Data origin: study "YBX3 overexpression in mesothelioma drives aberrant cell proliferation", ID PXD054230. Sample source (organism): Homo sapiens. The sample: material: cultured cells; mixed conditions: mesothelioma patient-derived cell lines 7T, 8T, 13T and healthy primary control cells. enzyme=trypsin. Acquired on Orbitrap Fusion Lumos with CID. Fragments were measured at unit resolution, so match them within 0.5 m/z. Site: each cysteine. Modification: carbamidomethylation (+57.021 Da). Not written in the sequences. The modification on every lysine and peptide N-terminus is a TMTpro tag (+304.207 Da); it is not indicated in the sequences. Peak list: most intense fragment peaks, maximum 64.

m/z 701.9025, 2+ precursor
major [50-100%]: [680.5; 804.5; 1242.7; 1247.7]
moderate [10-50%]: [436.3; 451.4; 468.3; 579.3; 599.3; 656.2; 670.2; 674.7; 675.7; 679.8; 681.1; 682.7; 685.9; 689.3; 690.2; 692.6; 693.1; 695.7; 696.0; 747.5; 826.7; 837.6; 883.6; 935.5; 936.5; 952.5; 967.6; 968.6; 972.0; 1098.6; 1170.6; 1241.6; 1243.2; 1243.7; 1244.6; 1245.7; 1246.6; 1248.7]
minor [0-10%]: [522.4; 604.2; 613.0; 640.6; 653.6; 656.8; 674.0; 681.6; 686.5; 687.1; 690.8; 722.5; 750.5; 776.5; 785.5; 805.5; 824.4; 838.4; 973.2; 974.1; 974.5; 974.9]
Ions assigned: [(451.4, "y1"), (468.3, "b1"), (522.4, "y2"), (579.3, "y3"), (599.3, "b2"), (656.2, "b3"), (693.1, "p-H2O^2"), (747.5, "y5"), (804.5, "y6"), (805.5, "y6+i"), (824.4, "b5"), (935.5, "y7"), (936.5, "y7+i"), (952.5, "b7")]
Matches:
* YMGPAGAK: 99%
PTMs: only the fixed ones
Molecular formula: C51[13C]14H105N11[15N]4O16S
Calculated monoisotopic mass: 1401.7936 Da
Error: -2.2 ppm
Explained intensity: 29%
Backbone bonds with an ion: 6 of 7
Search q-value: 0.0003
Source protein: DNA mismatch repair protein Msh2 (MSH2, P43246)
Protein positions: 66-73
Measured neutral mass: 1401.790 Da
Residues the ladder does not order: P4-A5